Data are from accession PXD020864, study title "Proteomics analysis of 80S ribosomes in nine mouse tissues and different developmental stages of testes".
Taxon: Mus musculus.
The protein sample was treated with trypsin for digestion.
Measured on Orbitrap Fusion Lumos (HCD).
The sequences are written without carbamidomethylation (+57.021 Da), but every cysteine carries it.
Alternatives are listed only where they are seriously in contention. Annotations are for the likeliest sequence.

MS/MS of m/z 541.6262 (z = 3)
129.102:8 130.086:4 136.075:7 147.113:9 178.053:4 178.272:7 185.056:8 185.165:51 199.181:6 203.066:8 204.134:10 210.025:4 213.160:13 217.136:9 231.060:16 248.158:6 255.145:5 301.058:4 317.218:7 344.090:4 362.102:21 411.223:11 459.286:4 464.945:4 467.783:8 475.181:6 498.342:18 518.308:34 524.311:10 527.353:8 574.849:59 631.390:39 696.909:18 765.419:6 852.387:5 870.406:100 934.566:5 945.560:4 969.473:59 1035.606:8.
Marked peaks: y1-H2O (129.102) | y1-NH3 (130.086) | y1 (147.113) | a2 (203.066) | y2 (204.134) | b2 (231.060) | y3 (317.218) | b3-H2O (344.090) | b3 (362.102) | y13³⁺ (464.945) | y9²⁺ (467.783) | b4 (475.181) | y10²⁺ (518.308) | y5 (527.353) | y11²⁺ (574.849) | y12²⁺ (631.390) | y13²⁺ (696.909) | y9 (934.566) | y10 (1035.606)
Possible sequences:
1. DDMLITGGRHPLLGK - very high, 99%
Mods: none
Chemical formula: C70H119N21O21S
Mass error: -2.6 ppm
Matched intensity: 45%
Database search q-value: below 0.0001
Species: Mus musculus
Observed mass: 1621.857 Da
Order not fixed by the main ion series: G7-H10, P11-L12